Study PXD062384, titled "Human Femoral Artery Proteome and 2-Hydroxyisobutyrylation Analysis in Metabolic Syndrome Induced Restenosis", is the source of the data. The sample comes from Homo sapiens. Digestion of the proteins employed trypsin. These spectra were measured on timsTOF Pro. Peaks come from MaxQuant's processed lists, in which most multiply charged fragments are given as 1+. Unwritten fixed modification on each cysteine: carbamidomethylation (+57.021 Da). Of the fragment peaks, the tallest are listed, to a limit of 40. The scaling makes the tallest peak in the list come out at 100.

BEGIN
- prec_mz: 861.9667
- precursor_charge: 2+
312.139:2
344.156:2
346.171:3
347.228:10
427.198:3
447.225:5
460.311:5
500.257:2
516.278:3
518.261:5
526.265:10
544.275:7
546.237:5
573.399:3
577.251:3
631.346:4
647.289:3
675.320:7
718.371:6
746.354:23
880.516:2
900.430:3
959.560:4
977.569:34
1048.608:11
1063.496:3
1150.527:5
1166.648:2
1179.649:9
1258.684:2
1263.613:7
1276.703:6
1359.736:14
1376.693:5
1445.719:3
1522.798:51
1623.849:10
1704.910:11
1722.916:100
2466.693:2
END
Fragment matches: 312.139 = T(-18.01)PM internal | 347.228 = y3 | 447.225 = b4 | 460.311 = y4 | 518.261 = PGSYL internal | 526.265 = b5-H2O | 544.275 = b5 | 573.399 = y5 | 631.346 = PGSYLI internal | 675.320 = b6 | 746.354 = b7 | 880.516 = y8 | 900.430 = b9 | 959.560 = y9-H2O | 977.569 = y9 | 1048.608 = y10 | 1150.527 = b11 | 1179.649 = y11 | 1258.684 = y12-H2O | 1263.613 = b12 | 1276.703 = y12 | 1359.736 = y13 | 1376.693 = b13 | 1445.719 = b14-H2O | 1522.798 = y14 | 1623.849 = y15 | 1722.916 = prec
Putative IDs: {"VTYT(-18.01)PMAPGSYLISIK": 0.90}
PTMs: dehydration on T4 | Chemical formula: C81H127N17O22S | Monoisotopic mass: 1721.9062 Da | Matched intensity: 88% | Backbone bonds with an ion: 12 of 15 | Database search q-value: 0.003 | Taxon: Homo sapiens | Measured neutral mass: 1721.919 Da | Order taken from the database: S10-Y11, S14-K16